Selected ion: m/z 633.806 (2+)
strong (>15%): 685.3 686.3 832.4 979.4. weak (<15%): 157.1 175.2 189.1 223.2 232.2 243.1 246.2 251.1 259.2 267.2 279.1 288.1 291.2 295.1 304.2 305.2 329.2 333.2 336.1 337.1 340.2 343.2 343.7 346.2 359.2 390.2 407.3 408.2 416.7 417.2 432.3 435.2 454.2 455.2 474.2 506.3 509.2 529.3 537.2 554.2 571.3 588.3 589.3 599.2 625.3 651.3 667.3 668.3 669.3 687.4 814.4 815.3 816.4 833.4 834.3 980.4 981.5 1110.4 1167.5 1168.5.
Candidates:
1. VGMFFPNQNGR: 0.99
Mods: none
Molecular formula: C56H83N17O15S
Backbone bonds with an ion: 8 of 10
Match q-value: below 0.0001
Organism: Trichodesmium erythraeum
Stretches of unproven order: N9-R11
What each peak is: 346.2 (y3) | 474.2 (y4) | 588.3 (y5) | 685.3 (y6) | 343.2 (y6++) | 832.4 (y7) | 416.7 (y7++) | 979.4 (y8) | 1110.4 (y9) | 1167.5 (y10) | 288.1 (b3) | 435.2 (b4) | 571.3 (y5-NH3) | 668.3 (y6-NH3) | 815.3 (y7-NH3) | 417.2 (b4-H2O) | 407.3 (a4) | 589.3 (y5 13C) | 669.3 (y6-NH3 13C) | 686.3 (y6 13C) | 816.4 (y7-NH3 13C) | 833.4 (y7 13C) | 980.4 (y8 13C) | 1168.5 (y10 13C)

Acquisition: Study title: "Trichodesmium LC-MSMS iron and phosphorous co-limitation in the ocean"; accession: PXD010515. The specimen is from Trichodesmium erythraeum IMS101. Sample details: strain: IMS101. The proteins were cleaved with trypsin. Acquisition instrument: Orbitrap Fusion. Low-resolution MS/MS; allow 0.5 m/z on fragment masses.